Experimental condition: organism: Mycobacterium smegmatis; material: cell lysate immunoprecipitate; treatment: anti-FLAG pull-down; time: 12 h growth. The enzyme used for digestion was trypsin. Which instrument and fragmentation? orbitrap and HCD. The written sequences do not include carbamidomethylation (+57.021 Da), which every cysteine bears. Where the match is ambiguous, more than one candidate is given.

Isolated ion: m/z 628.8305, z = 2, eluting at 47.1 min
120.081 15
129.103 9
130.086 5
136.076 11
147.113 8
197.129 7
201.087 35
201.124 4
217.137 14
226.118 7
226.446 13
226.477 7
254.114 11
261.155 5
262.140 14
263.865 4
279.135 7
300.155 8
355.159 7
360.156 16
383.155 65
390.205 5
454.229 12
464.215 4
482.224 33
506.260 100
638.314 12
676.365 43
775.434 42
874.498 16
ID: (pyro)-QAAEVVGIPFDK
Est. probability: 0.99
Modifications: cyclisation to pyroglutamate on the N-terminus
Monoisotopic mass: 1255.6449 Da
Error: +1.3 ppm
Bonds covered: 8 of 11
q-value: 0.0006
Observed mass: 1255.646 Da
Residues whose order the peaks leave open: Q1-A3, P9-F10
Fragment matches:
120.081 15 imm(F)
129.103 9 y1-H2O
130.086 5 y1-NH3
136.076 11 ?
147.113 8 y1
197.129 7 ?
201.087 35 AE internal
201.124 4 ?
217.137 14 ?
226.118 7 a3
226.446 13 ?
226.477 7 ?
254.114 11 b3
261.155 5 ?
262.140 14 y2
263.865 4 ?
279.135 7 ?
300.155 8 AEV internal
355.159 7 a4
360.156 16 PFD internal
383.155 65 b4
390.205 5 ?
454.229 12 a5
464.215 4 b5-H2O
482.224 33 b5
506.260 100 y4
638.314 12 b7
676.365 43 y6
775.434 42 y7
874.498 16 y8